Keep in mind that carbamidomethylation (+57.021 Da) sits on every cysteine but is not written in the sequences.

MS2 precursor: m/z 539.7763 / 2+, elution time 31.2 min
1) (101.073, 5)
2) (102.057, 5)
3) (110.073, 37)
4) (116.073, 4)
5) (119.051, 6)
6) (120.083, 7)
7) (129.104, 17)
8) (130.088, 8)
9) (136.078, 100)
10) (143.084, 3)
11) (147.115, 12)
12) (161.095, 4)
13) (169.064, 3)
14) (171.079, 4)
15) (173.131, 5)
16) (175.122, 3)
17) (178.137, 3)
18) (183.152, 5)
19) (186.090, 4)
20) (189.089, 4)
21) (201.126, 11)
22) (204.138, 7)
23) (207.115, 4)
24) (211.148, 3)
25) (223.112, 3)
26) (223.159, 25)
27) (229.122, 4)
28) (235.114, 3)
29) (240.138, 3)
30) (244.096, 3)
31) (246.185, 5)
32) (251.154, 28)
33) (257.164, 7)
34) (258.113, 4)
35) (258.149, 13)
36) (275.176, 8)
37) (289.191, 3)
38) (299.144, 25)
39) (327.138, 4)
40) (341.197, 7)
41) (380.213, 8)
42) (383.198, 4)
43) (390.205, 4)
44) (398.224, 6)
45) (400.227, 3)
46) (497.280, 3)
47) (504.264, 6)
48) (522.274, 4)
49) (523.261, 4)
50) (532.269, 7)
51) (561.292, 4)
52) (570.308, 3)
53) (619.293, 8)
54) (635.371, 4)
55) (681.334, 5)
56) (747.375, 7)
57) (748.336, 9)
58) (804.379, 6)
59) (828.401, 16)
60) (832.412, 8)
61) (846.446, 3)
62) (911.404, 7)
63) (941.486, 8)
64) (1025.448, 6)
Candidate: HLFYQDQK
Chance of being right: 99%
Alternative assignments: none
Elemental formula: C50H71N13O14
Backbone bonds with an ion: 7 of 7
Residues the ladder does not order: none
Assigned peaks: 147.115 y1 +K; 275.176 y2 +Q; 390.205 y3 +D; 681.334 y5 +YQ; 828.401 y6 +F; 941.486 y7 +L; 251.154 b2 +HL; 398.224 b3 +F; 561.292 b4 +Y; 804.379 b6 +QD; 129.104 y1-H2O; 130.088 y1-NH3; 257.164 y2-H2O; 258.149 y2-NH3; 380.213 b3-H2O; 223.159 a2; 244.096 int QD; 101.073 imm(Q); 110.073 imm(H); 120.083 imm(F); 136.078 imm(Y)

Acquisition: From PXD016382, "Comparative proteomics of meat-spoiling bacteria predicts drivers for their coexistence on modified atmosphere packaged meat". Recorded for this sample: material: bacterial cells; medium: meat simulation medium; time: exponential growth phase. The digest was prepared with trypsin. Data were collected with HCD fragmentation on Q Exactive HF-X.